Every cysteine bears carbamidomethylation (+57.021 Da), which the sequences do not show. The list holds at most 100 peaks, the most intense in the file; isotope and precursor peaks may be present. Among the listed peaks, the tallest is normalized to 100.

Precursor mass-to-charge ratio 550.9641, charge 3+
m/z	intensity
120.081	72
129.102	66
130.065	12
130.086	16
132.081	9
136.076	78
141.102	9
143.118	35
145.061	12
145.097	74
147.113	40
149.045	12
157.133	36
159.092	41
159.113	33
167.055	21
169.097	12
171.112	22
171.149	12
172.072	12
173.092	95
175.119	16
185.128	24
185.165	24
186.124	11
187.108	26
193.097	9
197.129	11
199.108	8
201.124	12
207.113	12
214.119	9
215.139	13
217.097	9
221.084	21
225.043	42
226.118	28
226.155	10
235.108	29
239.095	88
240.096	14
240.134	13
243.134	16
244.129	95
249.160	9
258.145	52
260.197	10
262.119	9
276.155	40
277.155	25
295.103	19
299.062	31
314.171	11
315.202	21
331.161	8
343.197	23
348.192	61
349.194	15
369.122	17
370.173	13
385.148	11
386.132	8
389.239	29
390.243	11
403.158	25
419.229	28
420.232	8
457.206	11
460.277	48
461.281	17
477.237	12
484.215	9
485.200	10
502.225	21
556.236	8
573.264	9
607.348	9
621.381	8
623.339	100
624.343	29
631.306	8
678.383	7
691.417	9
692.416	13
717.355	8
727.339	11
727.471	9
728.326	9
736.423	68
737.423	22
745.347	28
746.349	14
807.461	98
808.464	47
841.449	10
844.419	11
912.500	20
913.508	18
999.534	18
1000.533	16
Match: TAAVSGSGNVAIYAIEK 99%
PTMs: none; Calculated monoisotopic mass: 1649.8625 Da; Error: +4.9 ppm; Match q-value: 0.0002; Residues the ladder does not order: T1-A2, S5-G8
Peaks accounted for: 129.102: y1-H2O; 130.086: y1-NH3; 136.076: imm Y; 143.118: int(AV-CO); 145.061: int(SG); 145.097: a2; 147.113: y1; 157.133: int(AI-CO); 159.113: int(VS-CO); 169.097: int(VS-H2O); 171.112: int(AV); 172.072: int(GN); 173.092: b2; 185.128: int(AI); 186.124: int(NV-CO); 187.108: int(VS); 207.113: int(YA-CO); 214.119: int(NV); 215.139: int(IE-CO); 226.118: b3-H2O; 235.108: int(YA); 243.134: int(IE); 244.129: b3; 249.160: int(IY-CO); 258.145: y2-H2O; 276.155: y2; 277.155: int(IY); 314.171: int(AIE); 315.202: a4; 331.161: int(VSGS); 343.197: b4; 348.192: int(AIY); 349.194: int(AIY) iso1; 389.239: y3; 390.243: y3 iso1; 419.229: int(AIYA); 420.232: int(AIYA) iso1; 460.277: y4; 461.281: y4 iso1; 477.237: int(YAIE); 623.339: y5; 624.343: y5 iso1; 631.306: b8; 717.355: a9; 727.339: b9-H2O; 728.326: b9-NH3; 736.423: y6; 737.423: y6 iso1; 745.347: b9; 746.349: b9 iso1; 807.461: y7; 808.464: y7 iso1; 844.419: b10

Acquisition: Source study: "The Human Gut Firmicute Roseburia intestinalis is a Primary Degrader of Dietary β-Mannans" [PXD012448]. The sample comes from Roseburia intestinalis L1-82. Cleavage enzyme: trypsin. The instrument was Q Exactive, and the fragmentation method was HCD.